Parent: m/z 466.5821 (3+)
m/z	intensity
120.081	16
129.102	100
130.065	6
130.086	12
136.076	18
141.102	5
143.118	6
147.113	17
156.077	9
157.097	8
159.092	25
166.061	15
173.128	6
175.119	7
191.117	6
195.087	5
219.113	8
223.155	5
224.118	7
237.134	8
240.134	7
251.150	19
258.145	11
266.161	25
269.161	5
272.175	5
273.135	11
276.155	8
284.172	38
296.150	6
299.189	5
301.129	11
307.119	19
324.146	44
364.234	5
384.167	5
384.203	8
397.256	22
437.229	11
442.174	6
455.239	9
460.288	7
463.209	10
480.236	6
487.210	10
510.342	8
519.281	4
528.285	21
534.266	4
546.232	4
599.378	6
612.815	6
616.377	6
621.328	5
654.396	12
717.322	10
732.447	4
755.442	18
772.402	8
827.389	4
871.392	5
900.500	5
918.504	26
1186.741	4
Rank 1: (carb)-IWHYTGSILHK [very strong, 99%]
Formula: C66H96N18O16 | Share of listed intensity explained: 67% | Cleavages seen: 10 of 10 | Stretches of unproven order: none
Peak labels:
129.102 → a1
130.086 → y1-NH3
136.076 → imm Y
147.113 → y1
157.097 → b1
159.092 → imm W
223.155 → LH-CO internal
240.134 → GSI-H2O internal
251.150 → LH internal
258.145 → GSI internal
266.161 → y2-H2O
273.135 → HY-CO internal
284.172 → y2
296.150 → WH-CO internal
299.189 → y5++
301.129 → HY internal
324.146 → WH internal
364.234 → ILH internal
397.256 → y3
480.236 → b3
487.210 → WHY internal
510.342 → y4
519.281 → y9-H2O++
528.285 → y9++
612.815 → y10-NH3++
621.328 → y10++
654.396 → y6
755.442 → y7
900.500 → y8-H2O
918.504 → y8

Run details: Taxonomy: Homo sapiens. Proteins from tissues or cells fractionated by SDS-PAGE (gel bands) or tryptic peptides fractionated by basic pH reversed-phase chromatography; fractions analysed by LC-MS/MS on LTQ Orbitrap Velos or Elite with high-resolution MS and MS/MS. The sample: clinical group: histologically normal; time: adult; material: monocytes; extract: basic reversed-phase peptide fractionation; method: basic reversed-phase fractionation, LTQ Orbitrap Elite; fraction: 05. The peptides come from proteins digested with trypsin. MS/MS fragmentation: HCD.